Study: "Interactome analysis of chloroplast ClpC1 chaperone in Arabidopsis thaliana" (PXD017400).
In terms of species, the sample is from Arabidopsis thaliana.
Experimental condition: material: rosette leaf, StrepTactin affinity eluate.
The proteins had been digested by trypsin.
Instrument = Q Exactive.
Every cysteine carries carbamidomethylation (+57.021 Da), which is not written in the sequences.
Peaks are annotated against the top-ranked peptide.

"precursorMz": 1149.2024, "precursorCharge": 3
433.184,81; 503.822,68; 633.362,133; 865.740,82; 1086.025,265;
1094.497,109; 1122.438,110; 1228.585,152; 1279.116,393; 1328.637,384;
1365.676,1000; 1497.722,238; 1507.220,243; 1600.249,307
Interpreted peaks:
| m/z | ion |
|---|---|
| 433.184 | b4 |
| 633.362 | y6 |
| 1086.025 | y21^2+ |
| 1228.585 | y24^2+ |
| 1279.116 | y25^2+ |
| 1328.637 | y26^2+ |
| 1507.220 | y29^2+ |
| 1600.249 | y31^2+ |
Putative IDs:
#1 M(+15.99)VGENNEVTAN(+0.98)VGGGSSSNKMPTLEEYGTNLTK | more likely than not, 75%
#2 M(+15.99)VGENNEVTANVGGGSSSN(+0.98)KMPTLEEYGTNLTK | less likely, 5%
Observed mass: 3444.585 Da